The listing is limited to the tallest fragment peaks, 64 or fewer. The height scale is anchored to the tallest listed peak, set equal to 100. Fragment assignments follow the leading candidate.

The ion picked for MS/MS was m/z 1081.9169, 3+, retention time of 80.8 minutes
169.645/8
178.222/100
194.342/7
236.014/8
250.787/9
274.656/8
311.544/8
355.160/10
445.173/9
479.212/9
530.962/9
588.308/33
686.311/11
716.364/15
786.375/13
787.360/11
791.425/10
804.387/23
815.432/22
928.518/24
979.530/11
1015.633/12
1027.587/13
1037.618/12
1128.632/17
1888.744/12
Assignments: 445.173 b4-17 | 588.308 y5 | 686.311 b6-17 | 716.364 y6 | 786.375 b7-18 | 787.360 b7-17 | 804.387 b7 | 815.432 y7 | 928.518 y8 | 1027.587 y9 | 1128.632 y10
Best match: QFADQLTPGINLGLIAYAGTATVLVQPTTNR (60%)
Precursor neutral mass: 3242.729 Da

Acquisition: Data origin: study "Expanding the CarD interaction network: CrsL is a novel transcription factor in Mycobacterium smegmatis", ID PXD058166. Sample source (organism): Mycolicibacterium smegmatis. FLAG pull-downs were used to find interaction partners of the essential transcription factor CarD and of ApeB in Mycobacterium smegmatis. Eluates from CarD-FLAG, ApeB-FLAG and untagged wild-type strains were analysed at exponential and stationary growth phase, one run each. Conditions of this sample: material: cells; genotype: ApeB-FLAG; treatment: anhydrotetracycline induction; dose: 10 ng/mL anhydrotetracycline; time: stationary phase (24 h); medium: Middlebrook 7H9 with 0.2% glycerol and 0.05% Tween 80; extract: anti-FLAG immunoprecipitation eluate. The enzyme used for digestion was trypsin. Which instrument and fragmentation? Orbitrap Fusion Lumos and HCD.